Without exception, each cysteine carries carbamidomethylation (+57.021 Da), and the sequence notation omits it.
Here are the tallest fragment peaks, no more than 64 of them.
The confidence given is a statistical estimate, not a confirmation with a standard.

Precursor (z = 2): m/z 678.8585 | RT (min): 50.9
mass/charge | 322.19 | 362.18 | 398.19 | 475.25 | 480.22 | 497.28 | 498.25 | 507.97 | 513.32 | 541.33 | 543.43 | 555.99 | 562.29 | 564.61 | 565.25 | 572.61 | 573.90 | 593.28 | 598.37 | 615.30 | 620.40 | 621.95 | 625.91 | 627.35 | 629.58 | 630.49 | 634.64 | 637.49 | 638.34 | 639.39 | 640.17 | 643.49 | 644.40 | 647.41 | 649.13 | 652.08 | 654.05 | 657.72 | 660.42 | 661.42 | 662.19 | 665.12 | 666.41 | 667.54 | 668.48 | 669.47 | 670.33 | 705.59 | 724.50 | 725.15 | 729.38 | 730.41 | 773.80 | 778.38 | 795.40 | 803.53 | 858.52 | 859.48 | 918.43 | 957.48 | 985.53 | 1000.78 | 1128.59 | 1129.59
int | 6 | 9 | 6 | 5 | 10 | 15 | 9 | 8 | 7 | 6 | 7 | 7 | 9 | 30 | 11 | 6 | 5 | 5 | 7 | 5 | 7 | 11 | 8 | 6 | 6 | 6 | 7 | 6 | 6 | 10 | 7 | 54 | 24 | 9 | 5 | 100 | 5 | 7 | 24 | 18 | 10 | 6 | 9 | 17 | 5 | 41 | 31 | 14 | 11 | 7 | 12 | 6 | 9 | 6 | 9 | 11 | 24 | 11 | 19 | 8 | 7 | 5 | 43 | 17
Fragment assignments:
- 362.18: y4
- 475.25: y5
- 562.29: y6
- 564.61: y11(2+)
- 621.95: y12(2+)
- 669.47: precursor-H2O(2+)
- 778.38: b7-NH3
- 795.40: b7
- 803.53: y8
- 918.43: y9
- 1128.59: y11
- 1129.59: y11 M+1
Candidate peptides: {"NNPIDQLSLSAGK": 0.99}
Modified residues: none
Chemical formula: C57H97N17O21
Error: -1.5 ppm
Intensity explained: 25%
Cleavages seen: 7 of 12
Residues whose order the peaks leave open: P3-I4, Q6-L7, S10-K13

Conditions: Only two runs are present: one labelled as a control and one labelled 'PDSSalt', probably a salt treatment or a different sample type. The proteins had been digested by trypsin. The data were collected using CID fragmentation. Expect fragment mass errors of up to 0.5 m/z.